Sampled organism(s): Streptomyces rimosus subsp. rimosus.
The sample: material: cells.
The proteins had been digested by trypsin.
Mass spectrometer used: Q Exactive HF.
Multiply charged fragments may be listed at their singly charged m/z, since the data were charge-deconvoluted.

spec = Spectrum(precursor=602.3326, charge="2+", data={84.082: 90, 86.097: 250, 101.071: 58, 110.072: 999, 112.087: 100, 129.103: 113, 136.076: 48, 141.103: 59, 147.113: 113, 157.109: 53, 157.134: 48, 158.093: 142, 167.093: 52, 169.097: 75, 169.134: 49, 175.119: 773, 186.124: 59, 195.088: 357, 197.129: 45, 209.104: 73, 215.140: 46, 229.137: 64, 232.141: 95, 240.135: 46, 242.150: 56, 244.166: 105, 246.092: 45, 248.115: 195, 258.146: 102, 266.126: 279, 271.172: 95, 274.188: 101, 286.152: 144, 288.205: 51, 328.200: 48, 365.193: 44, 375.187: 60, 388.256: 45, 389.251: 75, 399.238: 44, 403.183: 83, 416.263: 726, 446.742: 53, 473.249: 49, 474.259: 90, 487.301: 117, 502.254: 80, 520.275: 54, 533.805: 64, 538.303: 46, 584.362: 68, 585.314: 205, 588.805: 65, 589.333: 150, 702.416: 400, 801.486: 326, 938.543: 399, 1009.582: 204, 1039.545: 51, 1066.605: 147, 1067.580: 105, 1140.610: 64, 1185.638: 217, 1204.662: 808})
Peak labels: imm(L/I) 86.097; imm(H) 110.072; imm(R-NH3) 112.087; y1-H2O 157.109; y1-NH3 158.093; a2 167.093; y1 175.119; b2 195.088; internal TL-H2O 197.129; internal AH 209.104; internal TL 215.140; b3-H2O 248.115; b3 266.126; y2 288.205; internal GAHV 365.193; a4 375.187; y3 389.251; b4 403.183; a5 474.259; b5 502.254; y10(2+) 533.805; y5 589.333; y6 702.416; y7 801.486; y8 938.543; y9 1009.582; y10 1066.605
Proposed sequence: HGAHVIAETLR
Confidence in the match: almost certain, 99%
PTMs: none; Molecular formula: C52H86N18O15; Mass error: -1.1 ppm; Explained intensity: 56%; Backbone bonds with an ion: 9 of 10; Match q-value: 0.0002; From protein: NADP-dependent 3-hydroxy acid dehydrogenase YdfG (ydfG, A0ABY3Z3P7); Neutral mass: 1202.651 Da